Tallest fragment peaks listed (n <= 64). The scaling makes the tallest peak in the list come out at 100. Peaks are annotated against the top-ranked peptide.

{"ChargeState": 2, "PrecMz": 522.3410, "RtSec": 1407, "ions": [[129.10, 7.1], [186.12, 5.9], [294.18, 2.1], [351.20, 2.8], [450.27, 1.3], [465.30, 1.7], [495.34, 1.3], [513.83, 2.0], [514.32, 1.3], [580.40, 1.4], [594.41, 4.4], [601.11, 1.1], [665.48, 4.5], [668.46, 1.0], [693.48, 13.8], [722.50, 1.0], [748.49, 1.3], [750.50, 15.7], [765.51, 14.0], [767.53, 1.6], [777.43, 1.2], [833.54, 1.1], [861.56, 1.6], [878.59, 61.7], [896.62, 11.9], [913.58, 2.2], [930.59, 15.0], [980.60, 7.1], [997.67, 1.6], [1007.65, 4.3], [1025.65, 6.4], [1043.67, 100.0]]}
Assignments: y2 = 294.18, y3 = 351.20, y4 = 450.27, y8 = 930.59, b4 = 495.34, b5 = 594.41, b6 = 693.48, b7 = 750.50, b8 = 878.59, b8-NH3 = 861.56, a6 = 665.48, a7 = 722.50, precursor = 1043.67, internal GK = 186.12, internal PRKVV = 580.40
Candidate peptides: {"IPRKVVGKF": "high"}
PTMs: none
Formula: C50H86N14O10
Error: +2.2 ppm
Share of listed intensity explained: 78%
Bonds covered: 6 of 8
Protein: Cytosolic non-specific dipeptidase (CNDP2, Q96KP4)
Measured neutral mass: 1042.667 Da

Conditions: Organism: Homo sapiens. Sample conditions: strain: C1R.B*07:02; material: B-lymphoblastoid cells; genotype: transfected with HLA-B*07:02; treatment: uninfected; extract: HLA class I peptides immunopurified with W6/32 antibody; fraction: pool 3. Measurement was carried out with no protease digestion. Which instrument? Q Exactive.